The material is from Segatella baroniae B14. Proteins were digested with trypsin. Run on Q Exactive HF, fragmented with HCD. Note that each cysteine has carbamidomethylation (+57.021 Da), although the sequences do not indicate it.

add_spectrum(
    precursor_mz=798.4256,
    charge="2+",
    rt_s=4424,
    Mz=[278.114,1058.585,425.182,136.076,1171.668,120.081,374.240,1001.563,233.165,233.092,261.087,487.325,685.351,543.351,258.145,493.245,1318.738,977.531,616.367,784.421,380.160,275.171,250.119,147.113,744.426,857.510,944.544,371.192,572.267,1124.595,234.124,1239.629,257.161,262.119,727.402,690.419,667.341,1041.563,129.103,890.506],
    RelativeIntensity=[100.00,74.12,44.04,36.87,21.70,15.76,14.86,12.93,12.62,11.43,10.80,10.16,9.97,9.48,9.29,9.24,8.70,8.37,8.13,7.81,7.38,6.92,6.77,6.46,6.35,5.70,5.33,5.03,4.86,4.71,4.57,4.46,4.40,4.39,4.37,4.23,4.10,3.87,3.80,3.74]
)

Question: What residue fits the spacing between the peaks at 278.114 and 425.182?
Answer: Observed 147.068, residue mass 147.068, matched to phenylalanine (F).

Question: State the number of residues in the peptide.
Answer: Residues: 14.

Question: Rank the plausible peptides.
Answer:
1. YNFIGGSLQEIVQK [0.99]

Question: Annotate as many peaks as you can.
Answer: 120.081 is F immonium, 129.103 is y1-H2O, 136.076 is Y immonium, 147.113 is y1, 234.124 is int(NF-CO), 250.119 is a2, 257.161 is y2-H2O, 258.145 is y2-NH3, 261.087 is b2-NH3, 262.119 is int(NF), 275.171 is y2, 278.114 is b2, 371.192 is int(LQE), 374.240 is y3, 425.182 is b3, 487.325 is y4, 616.367 is y5, 727.402 is y6-NH3, 744.426 is y6, 857.510 is y7, 944.544 is y8, 1001.563 is y9, 1041.563 is y10-NH3, 1058.585 is y10, 1171.668 is y11, 1318.738 is y12
Likely also present: SGITDFSAEFPVVTK (2+, m/z 799.41): 543.351 is y5, 690.419 is y6, 977.531 is y9, 1124.595 is y10, 1239.629 is y11